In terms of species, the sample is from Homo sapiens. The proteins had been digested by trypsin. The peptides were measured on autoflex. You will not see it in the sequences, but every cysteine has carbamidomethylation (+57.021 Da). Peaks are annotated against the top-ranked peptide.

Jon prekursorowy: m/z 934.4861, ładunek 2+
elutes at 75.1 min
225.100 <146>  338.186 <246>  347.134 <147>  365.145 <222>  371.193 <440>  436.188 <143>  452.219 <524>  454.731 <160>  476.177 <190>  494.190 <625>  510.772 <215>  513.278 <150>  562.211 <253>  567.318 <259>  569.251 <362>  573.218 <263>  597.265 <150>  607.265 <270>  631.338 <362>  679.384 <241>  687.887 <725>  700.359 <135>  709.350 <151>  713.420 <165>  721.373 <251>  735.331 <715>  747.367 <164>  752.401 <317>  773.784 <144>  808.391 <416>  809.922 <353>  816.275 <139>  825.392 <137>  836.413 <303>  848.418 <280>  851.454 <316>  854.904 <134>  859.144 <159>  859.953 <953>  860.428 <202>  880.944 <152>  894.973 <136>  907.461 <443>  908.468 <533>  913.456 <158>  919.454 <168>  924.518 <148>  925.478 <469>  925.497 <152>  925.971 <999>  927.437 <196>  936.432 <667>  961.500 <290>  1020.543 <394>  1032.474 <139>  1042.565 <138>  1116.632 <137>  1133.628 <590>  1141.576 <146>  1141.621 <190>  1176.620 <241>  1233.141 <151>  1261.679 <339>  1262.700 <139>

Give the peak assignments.
365.145,y3+
494.190,y4+
607.265,y5+
735.331,y6+
848.418,y7+
961.500,y8+
225.100,b2+
338.186,b3+
452.219,b4+
808.391,b8+
907.461,b9+
1020.543,b10+
510.772,b10++
1133.628,b11+
567.318,b11++
1261.679,b12+
631.338,b12++
687.887,b13++
752.401,b14++
859.953,b16++
347.134,y3-H2O+
476.177,y4-H2O+
1042.565,y9-H2O+
679.384,b13-NH3++
851.454,b16-NH3++
925.478,parent-H2O++
925.971,parent-NH3++
371.193,internal QLE

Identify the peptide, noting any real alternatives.
#1 SHINPTGTVLLQLENTM (confidence 99%)